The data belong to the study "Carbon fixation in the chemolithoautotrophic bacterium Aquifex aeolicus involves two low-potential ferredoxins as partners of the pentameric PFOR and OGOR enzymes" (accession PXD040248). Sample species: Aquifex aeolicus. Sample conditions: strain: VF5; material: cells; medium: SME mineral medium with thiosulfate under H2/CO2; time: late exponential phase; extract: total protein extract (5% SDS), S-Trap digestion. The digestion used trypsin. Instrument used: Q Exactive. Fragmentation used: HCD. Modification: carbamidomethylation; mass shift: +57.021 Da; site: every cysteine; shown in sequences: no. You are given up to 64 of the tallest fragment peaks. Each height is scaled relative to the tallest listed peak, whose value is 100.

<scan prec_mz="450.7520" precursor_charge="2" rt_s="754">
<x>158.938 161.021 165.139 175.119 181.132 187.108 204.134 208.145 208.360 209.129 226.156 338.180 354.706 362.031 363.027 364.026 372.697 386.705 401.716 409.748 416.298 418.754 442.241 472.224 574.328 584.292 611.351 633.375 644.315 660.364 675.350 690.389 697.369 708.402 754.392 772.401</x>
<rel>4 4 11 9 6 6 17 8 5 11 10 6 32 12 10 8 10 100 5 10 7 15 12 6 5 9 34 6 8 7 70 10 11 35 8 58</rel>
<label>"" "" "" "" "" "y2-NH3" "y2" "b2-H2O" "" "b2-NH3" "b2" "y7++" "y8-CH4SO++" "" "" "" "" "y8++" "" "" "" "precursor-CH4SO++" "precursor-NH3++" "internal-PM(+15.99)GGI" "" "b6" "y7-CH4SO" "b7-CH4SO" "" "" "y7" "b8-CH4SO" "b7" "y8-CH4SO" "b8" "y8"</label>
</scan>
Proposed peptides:
- KPPM(+15.99)GGIGK 99%
Precursor error: -0.5 ppm
Share of listed intensity explained: 79%
Cleavages seen: 5 of 8
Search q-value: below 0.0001
Taxon: Aquifex aeolicus
Stretches of unproven order: P3-G6